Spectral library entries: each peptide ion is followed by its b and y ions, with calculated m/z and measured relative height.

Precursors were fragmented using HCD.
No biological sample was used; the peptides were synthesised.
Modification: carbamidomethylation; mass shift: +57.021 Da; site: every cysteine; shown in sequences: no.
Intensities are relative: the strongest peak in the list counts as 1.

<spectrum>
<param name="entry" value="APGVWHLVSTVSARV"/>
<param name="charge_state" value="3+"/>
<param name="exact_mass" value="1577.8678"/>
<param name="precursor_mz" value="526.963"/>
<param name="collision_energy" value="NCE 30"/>
<productMz>118.086 169.097 226.119 266.166 324.666 325.187 345.224 381.208 430.742 432.257 466.282 531.325 534.812 627.851 632.373 648.325 677.385 705.896 719.405 754.423 761.409 818.473 860.478 931.557 1048.557 1068.616</productMz>
<I>0.089 0.176 0.035 0.017 0.068 0.031 0.091 0.206 0.097 0.546 0.031 0.259 0.155 0.205 0.253 0.119 0.057 0.646 1.000 0.279 0.111 0.420 0.036 0.203 0.026 0.054</I>
<label>"y1" "b2" "b3" "y5²⁺" "b6²⁺" "b4" "y3" "b7²⁺" "b8²⁺" "y4" "y9²⁺" "y5" "y10²⁺" "y11²⁺" "y6" "b6" "y12²⁺" "y13²⁺" "y7" "y14²⁺" "b7" "y8" "b8" "y9" "b10" "y10"</label>
</spectrum>

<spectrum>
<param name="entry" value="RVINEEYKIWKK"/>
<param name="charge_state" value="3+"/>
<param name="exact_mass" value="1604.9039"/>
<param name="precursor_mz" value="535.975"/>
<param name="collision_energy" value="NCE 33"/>
<productMz>147.113 256.177 275.208 351.737 369.261 433.268 461.287 483.304 497.790 573.319 612.346 619.332 666.359 702.466 730.406 741.389 865.529 904.452 1032.547 1145.631</productMz>
<I>0.561 0.138 0.244 0.123 0.257 0.183 0.240 0.468 0.088 0.407 0.712 0.068 1.000 0.160 0.255 0.999 0.206 0.541 0.322 0.193</I>
<label>"y1" "b2" "y2" "y5²⁺" "b3" "y6²⁺" "y3" "b4" "y7²⁺" "b9²⁺" "b5" "y9²⁺" "b10²⁺" "y5" "b11²⁺" "b6" "y6" "b7" "b8" "b9"</label>
</spectrum>

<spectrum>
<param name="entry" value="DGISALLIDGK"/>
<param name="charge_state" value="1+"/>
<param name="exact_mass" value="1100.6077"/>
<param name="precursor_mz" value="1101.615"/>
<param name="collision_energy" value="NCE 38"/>
<productMz>147.113 173.056 204.134 286.140 319.161 373.172 432.245 444.209 545.329 557.293 658.413 670.377 816.483</productMz>
<I>0.144 0.065 0.933 0.694 0.940 0.287 0.507 1.000 0.345 0.597 0.111 0.090 0.043</I>
<label>"y1" "b2" "y2" "b3" "y3" "b4" "y4" "b5" "y5" "b6" "y6" "b7" "y8"</label>
</spectrum>

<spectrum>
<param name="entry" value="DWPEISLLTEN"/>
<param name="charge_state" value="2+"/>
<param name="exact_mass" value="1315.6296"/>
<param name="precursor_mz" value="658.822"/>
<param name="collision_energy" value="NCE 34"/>
<productMz>133.061 262.103 302.114 363.151 399.166 476.235 528.209 589.319 641.293 676.351 728.325 789.435 841.409 954.493 1015.531</productMz>
<I>1.000 0.128 0.238 0.174 0.024 0.071 0.078 0.020 0.057 0.018 0.029 0.014 0.028 0.021 0.029</I>
<label>"y1" "y2" "b2" "y3" "b3" "y4" "b4" "y5" "b5" "y6" "b6" "y7" "b7" "b8" "y9"</label>
</spectrum>

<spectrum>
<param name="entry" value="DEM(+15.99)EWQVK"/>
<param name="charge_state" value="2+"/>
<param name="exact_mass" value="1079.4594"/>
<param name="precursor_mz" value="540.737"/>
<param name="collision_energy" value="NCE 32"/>
<productMz>147.113 245.077 246.181 374.240 392.112 418.702 483.223 521.155 560.319 689.362 707.234 836.397 965.440</productMz>
<I>0.960 0.879 0.550 0.399 0.316 0.273 0.043 0.162 0.902 0.978 0.135 1.000 0.305</I>
<label>"y1" "b2" "y2" "y3" "b3" "y6²⁺" "y7²⁺" "b4" "y4" "y5" "b5" "y6" "y7"</label>
</spectrum>